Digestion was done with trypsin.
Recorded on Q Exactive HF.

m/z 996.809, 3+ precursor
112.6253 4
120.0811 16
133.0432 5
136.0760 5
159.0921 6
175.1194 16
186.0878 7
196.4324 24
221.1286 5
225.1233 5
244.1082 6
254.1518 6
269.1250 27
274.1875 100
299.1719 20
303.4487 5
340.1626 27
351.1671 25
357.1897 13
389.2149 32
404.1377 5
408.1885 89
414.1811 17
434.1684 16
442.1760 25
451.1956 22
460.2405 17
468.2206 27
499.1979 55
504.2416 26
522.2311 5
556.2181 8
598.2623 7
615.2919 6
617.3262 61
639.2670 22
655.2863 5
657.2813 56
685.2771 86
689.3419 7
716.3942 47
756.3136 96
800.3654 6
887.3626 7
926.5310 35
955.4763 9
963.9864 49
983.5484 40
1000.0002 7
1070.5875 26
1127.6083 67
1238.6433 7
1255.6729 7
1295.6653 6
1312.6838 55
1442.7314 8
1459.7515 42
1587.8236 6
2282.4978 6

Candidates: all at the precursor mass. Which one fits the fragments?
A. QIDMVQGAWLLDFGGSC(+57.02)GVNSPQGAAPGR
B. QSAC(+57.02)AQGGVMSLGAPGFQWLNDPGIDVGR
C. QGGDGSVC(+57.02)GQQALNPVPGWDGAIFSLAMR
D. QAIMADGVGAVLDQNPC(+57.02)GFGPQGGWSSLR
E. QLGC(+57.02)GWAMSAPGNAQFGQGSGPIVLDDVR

It's E: QLGC(+57.02)GWAMSAPGNAQFGQGSGPIVLDDVR. Matched b and y ion counts: 2 for A, 2 for B, 2 for C, 1 for D and 16 for E.

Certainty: high
Ion assignments:
120.0811  Imm-F
133.0432  Imm-C(cam)
159.0921  Imm-W
175.1194  y1
186.0878  internal NA
225.1233  b2-NH3
244.1082  y4-NH3²⁺
269.1250  internal PGN
274.1875  y2
299.1719  b3
340.1626  internal APGN
389.2149  y3
404.1377  internal C(+57.02)GW
442.1760  b4-NH3
468.2206  internal PGNAQ
499.1979  b5-NH3
504.2416  y4
615.2919  internal PGNAQF
617.3262  y5
685.2771  b6-NH3
716.3942  y6
756.3136  b7-NH3
887.3626  b8-NH3
926.5310  y8
955.4763  y19-NH3²⁺
963.9864  y19²⁺
983.5484  y9
1070.5875  y10
1127.6083  y11
1238.6433  y12-NH3
1255.6729  y12
1295.6653  y13-NH3
1312.6838  y13
1442.7314  y14-NH3
1459.7515  y14
1587.8236  y15